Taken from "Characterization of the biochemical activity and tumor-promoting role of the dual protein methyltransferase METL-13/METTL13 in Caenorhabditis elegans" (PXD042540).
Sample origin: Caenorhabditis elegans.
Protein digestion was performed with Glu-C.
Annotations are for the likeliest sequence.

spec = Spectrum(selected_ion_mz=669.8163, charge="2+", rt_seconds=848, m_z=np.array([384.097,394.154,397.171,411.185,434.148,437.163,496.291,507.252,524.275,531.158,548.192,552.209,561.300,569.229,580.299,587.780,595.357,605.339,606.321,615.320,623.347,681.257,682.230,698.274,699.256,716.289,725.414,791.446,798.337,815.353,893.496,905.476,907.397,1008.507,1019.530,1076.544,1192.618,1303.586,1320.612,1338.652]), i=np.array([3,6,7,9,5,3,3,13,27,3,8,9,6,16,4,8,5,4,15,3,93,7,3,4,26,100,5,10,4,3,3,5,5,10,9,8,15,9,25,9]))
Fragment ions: 434.148 y4, 507.252 b4-17, 524.275 b4, 531.158 y5-17, 548.192 y5, 569.229 internal-PANNGD, 595.357 a5, 605.339 b5-18, 606.321 b5-17, 623.347 b5, 698.274 y7-18, 699.256 y7-17, 716.289 y7, 791.446 b7, 798.337 y8-17, 815.353 y8, 905.476 b8, 1019.530 b9, 1076.544 b10
Best candidate: (+26.02)-QQQIVPANNGDE, more likely than not